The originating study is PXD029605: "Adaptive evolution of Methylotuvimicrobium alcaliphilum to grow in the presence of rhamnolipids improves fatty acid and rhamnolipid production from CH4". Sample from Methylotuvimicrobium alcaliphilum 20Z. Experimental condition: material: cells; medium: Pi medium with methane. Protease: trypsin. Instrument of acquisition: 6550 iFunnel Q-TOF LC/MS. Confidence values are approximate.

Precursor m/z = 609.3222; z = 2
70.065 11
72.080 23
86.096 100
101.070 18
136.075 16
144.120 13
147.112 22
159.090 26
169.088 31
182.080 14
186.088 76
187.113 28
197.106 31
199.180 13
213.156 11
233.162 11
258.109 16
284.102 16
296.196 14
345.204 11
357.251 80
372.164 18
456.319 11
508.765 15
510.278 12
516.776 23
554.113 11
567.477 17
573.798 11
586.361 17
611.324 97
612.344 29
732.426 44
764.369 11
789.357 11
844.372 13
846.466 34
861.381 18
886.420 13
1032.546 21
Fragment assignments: P immonium 70.065, V immonium 72.080, L/I immonium 86.096, y1 147.112, W immonium 159.090, b2 186.088, y3 357.251, b3 372.164, y4 456.319, y8++ 516.776, y9++ 573.798, y6 732.426, y7 846.466, b7 861.381, y8 1032.546
Peptide: ANWNFEVPLK (90%)
Modified residues: none | Chemical formula: C58H84N14O15 | Calculated mass: 1216.6241 Da | Error: +4.8 ppm | Share of listed intensity explained: 51% | Bonds covered: 7 of 9 | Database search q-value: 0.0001 | Taxon: Methylotuvimicrobium alcaliphilum | Measured neutral mass: 1216.630 Da